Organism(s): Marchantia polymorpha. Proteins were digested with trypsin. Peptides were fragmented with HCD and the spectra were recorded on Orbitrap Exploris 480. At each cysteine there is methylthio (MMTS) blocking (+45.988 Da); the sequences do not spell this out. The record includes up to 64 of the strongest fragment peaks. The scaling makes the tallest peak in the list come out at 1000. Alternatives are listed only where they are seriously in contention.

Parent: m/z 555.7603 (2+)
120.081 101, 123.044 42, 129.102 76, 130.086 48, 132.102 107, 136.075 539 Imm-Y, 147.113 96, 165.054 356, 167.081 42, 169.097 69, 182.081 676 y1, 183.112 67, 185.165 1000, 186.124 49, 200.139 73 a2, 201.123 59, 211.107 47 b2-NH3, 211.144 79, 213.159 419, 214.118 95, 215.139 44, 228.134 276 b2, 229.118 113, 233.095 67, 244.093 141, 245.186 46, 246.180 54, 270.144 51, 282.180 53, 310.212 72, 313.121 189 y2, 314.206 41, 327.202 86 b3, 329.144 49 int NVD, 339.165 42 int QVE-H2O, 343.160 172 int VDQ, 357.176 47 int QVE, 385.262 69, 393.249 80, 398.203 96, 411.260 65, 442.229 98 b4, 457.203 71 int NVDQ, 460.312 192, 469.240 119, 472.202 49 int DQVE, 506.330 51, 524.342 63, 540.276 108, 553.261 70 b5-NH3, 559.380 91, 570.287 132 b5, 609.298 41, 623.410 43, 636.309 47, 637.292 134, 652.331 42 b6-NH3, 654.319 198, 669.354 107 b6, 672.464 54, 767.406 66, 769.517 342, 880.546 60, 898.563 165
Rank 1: INVDQVEMY
Confidence: 0.99
Formula: C48H75N11O17S; Error: -0.2 ppm; Explained intensity: 34%; Protein's organism: Marchantia polymorpha; Neutral mass: 1109.506 Da; Peptide ends: one end was not made by the enzyme; Order not shown by the fragments: I1-N2